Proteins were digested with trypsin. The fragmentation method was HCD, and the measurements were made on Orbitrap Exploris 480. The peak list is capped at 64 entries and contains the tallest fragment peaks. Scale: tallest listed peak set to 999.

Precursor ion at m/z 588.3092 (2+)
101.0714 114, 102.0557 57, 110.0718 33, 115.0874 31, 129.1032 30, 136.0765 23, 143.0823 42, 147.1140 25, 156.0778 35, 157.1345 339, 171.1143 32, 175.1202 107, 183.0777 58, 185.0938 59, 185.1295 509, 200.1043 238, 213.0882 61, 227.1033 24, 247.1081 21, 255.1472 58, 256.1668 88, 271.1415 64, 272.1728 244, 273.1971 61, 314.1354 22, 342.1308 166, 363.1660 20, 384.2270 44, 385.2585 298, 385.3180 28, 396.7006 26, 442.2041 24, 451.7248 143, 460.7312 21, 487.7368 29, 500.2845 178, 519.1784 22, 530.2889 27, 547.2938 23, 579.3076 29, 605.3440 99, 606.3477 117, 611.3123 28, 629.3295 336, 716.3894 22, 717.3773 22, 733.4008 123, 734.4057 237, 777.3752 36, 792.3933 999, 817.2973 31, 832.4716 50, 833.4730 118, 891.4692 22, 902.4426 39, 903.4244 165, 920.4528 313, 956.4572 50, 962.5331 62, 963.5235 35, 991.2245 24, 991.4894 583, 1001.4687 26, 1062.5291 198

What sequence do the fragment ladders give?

Charge 2+ and m/z 588.3092 put the neutral mass of the precursor at 1174.604 Da.

With water plus a proton (19.018) as the starting point, the y ladder from the C-terminus reads:
y1 175.1202: +156.1024 = R
y2 272.1728: +97.0526 = P
y3 385.2585: +113.0857 = L/I
y4 500.2845: +115.0260 = D
y5 629.3295: +129.0450 = E
y6 792.3933: +163.0638 = Y
y7 920.4528: +128.0595 = Q
y8 991.4894: +71.0366 = A
y9 1062.5291: +71.0397 = A
MH+ minus the last y ion: 113.08 = L/I

b series (read from the N-terminus; start 1.007, a proton):
b2 185.1295: +184.1222 = a gap that fits A + L/I (order open)
b3 256.1668: +71.0373 = A
b4 384.2270: +128.0602 = Q
b5 547.2938: +163.0668 = Y

For the matched peptide, LAAQYEDIPR, the calculated mass is 1174.598 Da. The steps do not tell L from I, so the letters chosen there are not shown by the ladders.

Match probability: 99%
Fragment ions: y1 = 175.1202, y2 = 272.1728, y3 = 385.2585, y4 = 500.2845, y5 = 629.3295, y6 = 792.3933, y6^2 = 396.7006, y7 = 920.4528, y7^2 = 460.7312, y8 = 991.4894, y9 = 1062.5291, b2 = 185.1295, b3 = 256.1668, b4 = 384.2270, b5 = 547.2938, y2-17 = 255.1472, y7-18 = 902.4426, y7-17 = 903.4244, y7-18^2 = 451.7248, y8-17^2 = 487.7368, a2 = 157.1345, precursor-18^2 = 579.3076, internal-AA-28 = 115.0874, internal-AA = 143.0823, internal-AQ = 200.1043, internal-AAQ = 271.1415, internal-AQY = 363.1660, imm. Q = 101.0714, imm. E = 102.0557, imm. Y = 136.0765
Likely also present: DPEVQGYPIR (2+), giving b2 = 213.0882, b3 = 342.1308, y5 = 605.3440, y6 = 733.4008, y7 = 832.4716